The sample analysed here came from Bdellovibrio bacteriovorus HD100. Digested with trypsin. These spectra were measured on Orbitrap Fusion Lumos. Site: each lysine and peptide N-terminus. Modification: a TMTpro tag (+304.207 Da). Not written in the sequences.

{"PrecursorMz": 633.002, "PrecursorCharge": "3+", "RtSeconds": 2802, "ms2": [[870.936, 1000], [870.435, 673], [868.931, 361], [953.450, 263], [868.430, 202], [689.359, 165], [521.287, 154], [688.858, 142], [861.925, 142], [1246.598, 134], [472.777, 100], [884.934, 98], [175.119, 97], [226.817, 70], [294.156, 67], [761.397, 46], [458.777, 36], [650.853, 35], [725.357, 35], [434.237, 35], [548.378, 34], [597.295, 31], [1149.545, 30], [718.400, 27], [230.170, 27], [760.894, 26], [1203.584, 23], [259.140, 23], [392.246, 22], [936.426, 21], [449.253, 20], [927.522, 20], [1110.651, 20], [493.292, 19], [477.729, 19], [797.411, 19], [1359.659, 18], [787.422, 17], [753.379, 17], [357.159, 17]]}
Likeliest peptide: SELPGRPMQYGTTR
How sure: very strong
Modifications: only the fixed ones | Molecular formula: C75[13C]7H134N22[15N]2O25S | Cleavages seen: 8 of 13 | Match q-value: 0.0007 | Protein match: SMC-Scp complex subunit ScpB (Bd1977, Q6MLN0) | Residues: 235-248 | Protein's organism: Bdellovibrio bacteriovorus | Residues whose order the peaks leave open: L3-R6, P7-M8
Annotation:
175.119: y1
259.140: y2-NH3
357.159: PMQ internal
392.246: b1
434.237: y4
472.777: b6++
493.292: a2
521.287: b2
597.295: y5
650.853: b9++
688.858: y12++
689.359: y12++ isotope
725.357: y6
753.379: y13++
760.894: b11++
761.397: b11++ isotope
927.522: b6-NH3
936.426: y8-NH3
953.450: y8
1149.545: y10-NH3
1246.598: y11-NH3